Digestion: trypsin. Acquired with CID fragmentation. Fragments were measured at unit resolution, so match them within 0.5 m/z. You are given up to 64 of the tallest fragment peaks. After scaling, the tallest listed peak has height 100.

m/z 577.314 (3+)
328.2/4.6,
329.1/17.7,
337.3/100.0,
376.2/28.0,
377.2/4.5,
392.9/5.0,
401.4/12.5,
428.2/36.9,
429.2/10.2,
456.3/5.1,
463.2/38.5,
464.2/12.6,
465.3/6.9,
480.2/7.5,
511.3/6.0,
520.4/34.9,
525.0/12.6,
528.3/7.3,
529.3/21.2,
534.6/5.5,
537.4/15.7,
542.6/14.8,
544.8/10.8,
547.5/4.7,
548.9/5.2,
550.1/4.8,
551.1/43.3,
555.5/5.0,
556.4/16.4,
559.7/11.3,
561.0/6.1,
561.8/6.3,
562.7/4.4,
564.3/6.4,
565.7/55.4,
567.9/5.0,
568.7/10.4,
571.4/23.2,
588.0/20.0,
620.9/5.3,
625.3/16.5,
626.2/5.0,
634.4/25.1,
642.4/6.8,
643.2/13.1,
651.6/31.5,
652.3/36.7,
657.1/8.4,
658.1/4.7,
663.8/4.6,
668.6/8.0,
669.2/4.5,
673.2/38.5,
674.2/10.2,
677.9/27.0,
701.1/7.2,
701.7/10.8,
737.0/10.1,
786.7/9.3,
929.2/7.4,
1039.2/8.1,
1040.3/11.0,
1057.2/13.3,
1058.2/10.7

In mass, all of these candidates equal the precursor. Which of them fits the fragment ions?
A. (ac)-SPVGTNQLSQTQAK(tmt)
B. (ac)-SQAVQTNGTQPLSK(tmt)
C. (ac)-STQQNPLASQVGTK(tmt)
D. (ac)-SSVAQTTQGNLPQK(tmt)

Result: B, (ac)-SQAVQTNGTQPLSK(tmt).

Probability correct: 0.99
Peaks accounted for: 329.1 b3; 337.3 y4^2; 376.2 y1; 401.4 y5^2; 428.2 b4; 429.2 b4 isotope; 456.3 b9-H2O^2; 463.2 y2; 464.2 y2 isotope; 480.2 y7^2; 520.4 b10-H2O^2; 529.3 b10^2; 537.4 y8^2; 556.4 b5; 568.7 b11-H2O^2; 571.4 precursor-H2O^3; 588.0 y9^2; 625.3 b12-H2O^2; 634.4 b12^2; 652.3 y10^2; 657.1 b6; 658.1 b6 isotope; 673.2 y4; 674.2 y4 isotope; 677.9 b13^2; 701.7 y11^2; 737.0 y12^2